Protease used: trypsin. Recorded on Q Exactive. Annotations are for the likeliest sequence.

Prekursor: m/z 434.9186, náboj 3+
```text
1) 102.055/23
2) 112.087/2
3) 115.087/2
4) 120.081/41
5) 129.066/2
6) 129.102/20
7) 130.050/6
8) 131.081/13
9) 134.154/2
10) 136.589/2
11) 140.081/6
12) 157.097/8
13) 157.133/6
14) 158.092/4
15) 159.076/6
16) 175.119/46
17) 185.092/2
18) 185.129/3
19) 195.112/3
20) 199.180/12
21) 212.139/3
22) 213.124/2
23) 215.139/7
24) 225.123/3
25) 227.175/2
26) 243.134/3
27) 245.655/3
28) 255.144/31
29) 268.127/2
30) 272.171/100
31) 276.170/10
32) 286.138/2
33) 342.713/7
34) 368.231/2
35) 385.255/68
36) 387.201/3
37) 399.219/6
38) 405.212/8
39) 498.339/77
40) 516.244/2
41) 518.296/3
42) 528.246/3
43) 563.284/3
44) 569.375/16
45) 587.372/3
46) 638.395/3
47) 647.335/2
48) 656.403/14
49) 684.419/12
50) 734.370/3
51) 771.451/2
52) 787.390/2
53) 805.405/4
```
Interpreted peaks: {"imm E": 102.055, "imm R-17": 112.087, "imm F": 120.081, "SA-28 internal": 131.081, "y2^2": 136.589, "AL-28 internal": 157.133, "y1-17": 158.092, "SA internal": 159.076, "y1": 175.119, "AL internal": 185.129, "LL-28 internal": 199.180, "EL-28 internal": 215.139, "EL-18 internal": 225.123, "LL internal": 227.175, "EL internal": 243.134, "y2-17": 255.144, "y2": 272.171, "b2": 276.170, "y3-17": 368.231, "y3": 385.255, "b3-18": 387.201, "b3": 405.212, "y4": 498.339, "b4": 518.296, "y5": 569.375, "y6-18": 638.395, "b5": 647.335, "y6": 656.403, "b6": 734.370, "b7-18": 787.390, "b7": 805.405}
Match: FKELESALLPR
ID confidence: 0.99
PTMs: none
Calculated monoisotopic mass: 1301.7343 Da
Mass error: -0.3 ppm
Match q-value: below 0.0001